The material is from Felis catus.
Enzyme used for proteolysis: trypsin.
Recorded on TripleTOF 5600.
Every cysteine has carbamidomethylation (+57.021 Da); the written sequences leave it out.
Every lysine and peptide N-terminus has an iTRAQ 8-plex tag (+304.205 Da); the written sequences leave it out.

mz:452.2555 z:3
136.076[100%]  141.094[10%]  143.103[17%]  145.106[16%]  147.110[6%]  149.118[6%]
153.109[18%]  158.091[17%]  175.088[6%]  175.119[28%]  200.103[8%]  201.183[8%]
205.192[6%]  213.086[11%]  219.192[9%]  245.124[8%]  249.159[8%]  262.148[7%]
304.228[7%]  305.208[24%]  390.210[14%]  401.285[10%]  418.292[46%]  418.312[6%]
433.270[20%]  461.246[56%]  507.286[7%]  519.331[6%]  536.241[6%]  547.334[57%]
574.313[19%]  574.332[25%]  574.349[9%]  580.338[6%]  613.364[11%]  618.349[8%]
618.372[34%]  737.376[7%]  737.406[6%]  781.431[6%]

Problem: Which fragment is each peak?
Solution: 136.076 imm Y, 158.091 y1-NH3, 175.119 y1, 200.103 AQ internal, 245.124 y2-NH3, 262.148 y2, 305.208 tag ion, 390.210 y3, 418.292 b1, 461.246 y4, 547.334 b2, 574.332 y5, 618.372 b3, 737.406 y6, 781.431 b4

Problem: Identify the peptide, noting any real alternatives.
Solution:
  IEAYLAQSR (0.99)

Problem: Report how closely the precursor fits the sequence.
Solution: -8.3 ppm, based on a calculated m/z of 452.2592.

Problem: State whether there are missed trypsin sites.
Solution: Zero missed sites.

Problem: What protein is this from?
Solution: Anion exchange protein (SLC4A1, A0ABI7ZBZ1), residues 340 to 348.

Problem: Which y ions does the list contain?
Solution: y1, y2, y3, y4, y5 and y6.